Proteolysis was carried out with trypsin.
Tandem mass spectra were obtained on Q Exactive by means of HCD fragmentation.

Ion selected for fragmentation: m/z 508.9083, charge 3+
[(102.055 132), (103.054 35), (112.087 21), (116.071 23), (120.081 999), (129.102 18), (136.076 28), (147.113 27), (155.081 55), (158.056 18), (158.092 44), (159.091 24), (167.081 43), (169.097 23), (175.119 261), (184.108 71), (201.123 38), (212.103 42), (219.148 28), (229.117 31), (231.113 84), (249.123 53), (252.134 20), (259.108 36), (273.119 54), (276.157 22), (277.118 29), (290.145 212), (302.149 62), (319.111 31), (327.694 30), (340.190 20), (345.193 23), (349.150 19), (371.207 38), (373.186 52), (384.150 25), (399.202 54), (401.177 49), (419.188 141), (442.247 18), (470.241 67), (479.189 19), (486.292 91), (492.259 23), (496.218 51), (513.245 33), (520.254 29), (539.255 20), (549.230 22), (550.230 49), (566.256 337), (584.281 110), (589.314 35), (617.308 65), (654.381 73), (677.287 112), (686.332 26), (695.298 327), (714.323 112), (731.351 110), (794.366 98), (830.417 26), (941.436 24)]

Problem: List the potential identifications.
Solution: NPPGFAFVEFEDR (prob. 0.99)

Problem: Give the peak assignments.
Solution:
102.055: E immonium
112.087: R-NH3 immonium
120.081: F immonium
155.081: int PG
158.092: y1-NH3
175.119: y1
184.108: a2
201.123: int VE-CO
212.103: b2
229.117: int VE
249.123: int EF-CO
252.134: int PPG
259.108: int EF-H2O
273.119: y2-NH3
277.118: int EF
290.145: y2
302.149: int PGF
349.150: b4-NH3
373.186: int PGFA
399.202: int PPGF
401.177: y3-H2O
419.188: y3
470.241: int PPGFA
496.218: b5-NH3
513.245: b5
520.254: int PGFAF
549.230: y4-NH3
566.256: y4
584.281: b6
617.308: int PPGFAF
677.287: y5-H2O
695.298: y5
714.323: b7-NH3
731.351: b7
794.366: y6
830.417: b8
941.436: y7

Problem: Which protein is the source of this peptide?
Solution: RNA-binding protein 1 (Rbp1, Q02427), residues 45 to 57; it is shared, with other genes numbering 4.

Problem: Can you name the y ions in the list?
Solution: y1, y2, y3, y4, y5, y6 and y7.

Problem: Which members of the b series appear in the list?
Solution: b2, b5, b6, b7 and b8.